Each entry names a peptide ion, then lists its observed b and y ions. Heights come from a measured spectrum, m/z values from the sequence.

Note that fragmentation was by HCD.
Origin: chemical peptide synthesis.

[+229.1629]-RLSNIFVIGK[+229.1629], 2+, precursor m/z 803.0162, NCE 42
376.276 (int. 100) y1
386.271 (int. 47) b1
433.297 (int. 89) y2
480.795 (int. 16) b6(2+)
530.329 (int. 11) b7(2+)
546.381 (int. 61) y3
586.387 (int. 15) b3
645.450 (int. 28) y4
700.430 (int. 27) b4
792.518 (int. 32) y5
813.514 (int. 11) b5
960.583 (int. 20) b6
1229.757 (int. 11) b9

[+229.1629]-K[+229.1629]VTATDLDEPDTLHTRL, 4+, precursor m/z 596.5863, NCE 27
263.658 (int. 11) y4(2+)
288.203 (int. 2) y2
294.218 (int. 3) b1(2+)
320.200 (int. 4) y5(2+)
343.752 (int. 3) b2(2+)
370.724 (int. 15) y6(2+)
389.251 (int. 12) y3
394.276 (int. 3) b3(2+)
428.238 (int. 1) y7(2+)
429.794 (int. 4) b4(2+)
476.764 (int. 67) y8(2+)
480.318 (int. 6) b5(2+)
526.310 (int. 33) y4
537.832 (int. 47) b6(2+)
541.285 (int. 9) y9(2+)
594.374 (int. 26) b7(2+)
598.799 (int. 2) y10(2+)
639.394 (int. 10) y5
651.887 (int. 100) b8(2+)
655.341 (int. 1) y11(2+)
665.698 (int. 3) b14(3+)
716.408 (int. 91) b9(2+)
740.441 (int. 9) y6
822.448 (int. 13) b11(2+)
855.468 (int. 7) y7
872.972 (int. 5) b12(2+)
929.514 (int. 1) b13(2+)
952.521 (int. 16) y8

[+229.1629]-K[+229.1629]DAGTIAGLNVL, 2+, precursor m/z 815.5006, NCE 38
231.170 (int. 3) y2
522.826 (int. 28) b6(2+)
558.345 (int. 38) b7(2+)
586.356 (int. 8) y6
586.856 (int. 100) b8(2+)
643.398 (int. 34) b9(2+)
700.419 (int. 52) b10(2+)
702.455 (int. 6) b2
749.953 (int. 5) b11(2+)
773.492 (int. 1) b3
830.514 (int. 2) b4
931.561 (int. 6) b5
1044.645 (int. 5) b6
1115.682 (int. 5) b7
1172.704 (int. 7) b8
1285.788 (int. 2) b9
1399.831 (int. 2) b10

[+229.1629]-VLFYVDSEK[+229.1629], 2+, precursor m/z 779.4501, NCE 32
329.239 (int. 94) b1
376.276 (int. 41) y1
442.323 (int. 72) b2
505.318 (int. 11) y2
589.391 (int. 59) b3
592.350 (int. 100) y3
707.377 (int. 43) y4
752.454 (int. 44) b4
806.446 (int. 42) y5
851.523 (int. 23) b5
966.550 (int. 59) b6
969.509 (int. 54) y6
1053.582 (int. 7) b7
1116.578 (int. 54) y7
1182.624 (int. 13) b8
1229.661 (int. 68) y8

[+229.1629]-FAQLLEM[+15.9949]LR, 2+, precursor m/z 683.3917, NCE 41
175.119 (int. 70) y1
288.203 (int. 21) y2
377.239 (int. 44) b1
435.238 (int. 3) y3
448.276 (int. 37) b2
564.281 (int. 2) y4
576.334 (int. 100) b3
677.365 (int. 1) y5
689.418 (int. 93) b4
790.449 (int. 1) y6
802.502 (int. 45) b5
918.508 (int. 1) y7
931.545 (int. 44) b6
989.545 (int. 3) y8
1078.580 (int. 2) b7

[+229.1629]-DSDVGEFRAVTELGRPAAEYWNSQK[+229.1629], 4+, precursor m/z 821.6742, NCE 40
345.197 (int. 32) b1
376.276 (int. 42) y1
432.229 (int. 8) b2
504.334 (int. 18) y2
547.256 (int. 100) b3
568.283 (int. 16) b8(2+)
591.366 (int. 34) y3
603.801 (int. 3) b9(2+)
621.325 (int. 6) b15(3+)
646.325 (int. 17) b4
653.335 (int. 6) b10(2+)
703.346 (int. 29) b5
703.859 (int. 6) b11(2+)
705.409 (int. 29) y4
744.048 (int. 4) b19(3+)
768.381 (int. 25) b12(2+)
818.103 (int. 15) y19(3+)
818.426 (int. 40) y12(2+)
824.923 (int. 6) b13(2+)
832.389 (int. 50) b6
853.433 (int. 10) b14(2+)
860.429 (int. 3) b21(3+)
874.968 (int. 7) y13(2+)
891.489 (int. 13) y5
913.147 (int. 12) y22(3+)
931.484 (int. 2) b15(2+)
979.457 (int. 6) b7
980.500 (int. 7) y24(3+)
990.013 (int. 5) y15(2+)
1039.547 (int. 6) y16(2+)
1054.552 (int. 9) y6
1075.066 (int. 7) y17(2+)
1291.172 (int. 6) y20(2+)
1422.721 (int. 5) y10

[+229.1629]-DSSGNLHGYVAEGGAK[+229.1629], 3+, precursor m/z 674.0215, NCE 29
376.276 (int. 13) y1
447.313 (int. 6) y2
470.738 (int. 31) b7(2+)
499.249 (int. 55) b8(2+)
504.334 (int. 13) y3
561.356 (int. 42) y4
580.780 (int. 90) b9(2+)
609.327 (int. 15) y10(2+)
630.315 (int. 100) b10(2+)
665.833 (int. 50) b11(2+)
730.354 (int. 49) b12(2+)
758.865 (int. 13) b13(2+)
761.435 (int. 74) y6
787.376 (int. 6) b14(2+)
803.410 (int. 31) b6
822.894 (int. 15) b15(2+)
860.504 (int. 27) y7
1080.589 (int. 27) y9

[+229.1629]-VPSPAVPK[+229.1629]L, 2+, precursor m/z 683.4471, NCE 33
329.239 (int. 100) b1
426.291 (int. 1) b2
427.289 (int. 6) y6(2+)
513.323 (int. 5) b3
519.331 (int. 4) y8(2+)
586.413 (int. 46) y3
617.900 (int. 5) b8(2+)
681.413 (int. 3) b5
685.481 (int. 4) y4
780.482 (int. 7) b6
853.571 (int. 6) y6
940.603 (int. 1) y7
1037.656 (int. 34) y8

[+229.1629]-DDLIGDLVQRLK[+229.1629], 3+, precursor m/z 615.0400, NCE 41
345.197 (int. 18) b1
376.276 (int. 54) y1
460.224 (int. 70) b2
489.360 (int. 36) y2
493.340 (int. 100) y6(2+)
550.853 (int. 4) y7(2+)
573.308 (int. 47) b3
579.364 (int. 6) y8(2+)
635.906 (int. 8) y9(2+)
677.880 (int. 5) b10(2+)
686.392 (int. 13) b4
692.448 (int. 17) y10(2+)
743.414 (int. 9) b5
749.961 (int. 12) y11(2+)
773.519 (int. 4) y4
858.441 (int. 75) b6
872.588 (int. 4) y5
971.525 (int. 15) b7
1070.593 (int. 5) b8
1157.720 (int. 8) y8

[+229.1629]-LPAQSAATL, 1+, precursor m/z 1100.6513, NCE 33
233.150 (int. 2) y2
343.254 (int. 100) b1
440.307 (int. 9) b2
511.344 (int. 22) b3
590.314 (int. 3) y6
639.403 (int. 32) b4
726.435 (int. 26) b5
758.404 (int. 24) y8
797.472 (int. 27) b6
868.509 (int. 25) b7
969.557 (int. 13) b8

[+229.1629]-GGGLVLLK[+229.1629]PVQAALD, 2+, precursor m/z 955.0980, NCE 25
598.910 (int. 33) b8(2+)
713.383 (int. 17) y7
761.000 (int. 17) b11(2+)
796.519 (int. 33) b12(2+)
832.037 (int. 50) b13(2+)
888.579 (int. 100) b14(2+)